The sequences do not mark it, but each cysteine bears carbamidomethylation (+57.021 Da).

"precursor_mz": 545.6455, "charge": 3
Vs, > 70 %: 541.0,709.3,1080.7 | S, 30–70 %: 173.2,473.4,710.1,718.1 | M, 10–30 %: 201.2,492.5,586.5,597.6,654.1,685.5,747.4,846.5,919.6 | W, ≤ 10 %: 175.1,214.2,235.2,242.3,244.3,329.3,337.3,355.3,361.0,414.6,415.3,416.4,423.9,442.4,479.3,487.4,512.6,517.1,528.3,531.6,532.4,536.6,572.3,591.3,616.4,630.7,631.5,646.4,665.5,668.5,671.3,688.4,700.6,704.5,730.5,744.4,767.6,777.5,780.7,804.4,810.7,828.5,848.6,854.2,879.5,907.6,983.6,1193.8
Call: TVQIIPHVTDDIKR
P(correct): 99%
Formula: C72H123N21O22 | Calculated mass: 1633.9152 Da | Matched intensity: 52% | Backbone bonds with an ion: 10 of 13 | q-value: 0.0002 | Observed mass: 1633.915 Da | Order taken from the database: D10-K13
Assigned peaks:
173.2 → a2
175.1 → y1
201.2 → b2
329.3 → b3
423.9 → y7^2
442.4 → b4
492.5 → y8^2
541.0 → y9^2
597.6 → y10^2
646.4 → y5
654.1 → y11^2
718.1 → y12^2
730.5 → y6-NH3
747.4 → y6
767.6 → y13^2
828.5 → y7-H2O
846.5 → y7
983.6 → y8
1080.7 → y9
1193.8 → y10

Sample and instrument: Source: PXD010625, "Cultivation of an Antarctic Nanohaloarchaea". Sample conditions: run type: fraction series; organism: Candidatus Nanohaloarchaeum antarcticus with Halorubrum lacusprofundi (enrichment co-culture); material: cells (whole cell protein extract); extract: SDS-PAGE gel slice, in-gel trypsin digest; fraction: gel slice 52-95 kDa. Protein cleavage by trypsin. Measured on Orbitrap Fusion Lumos. MS2 resolution: low (0.5 m/z tolerance).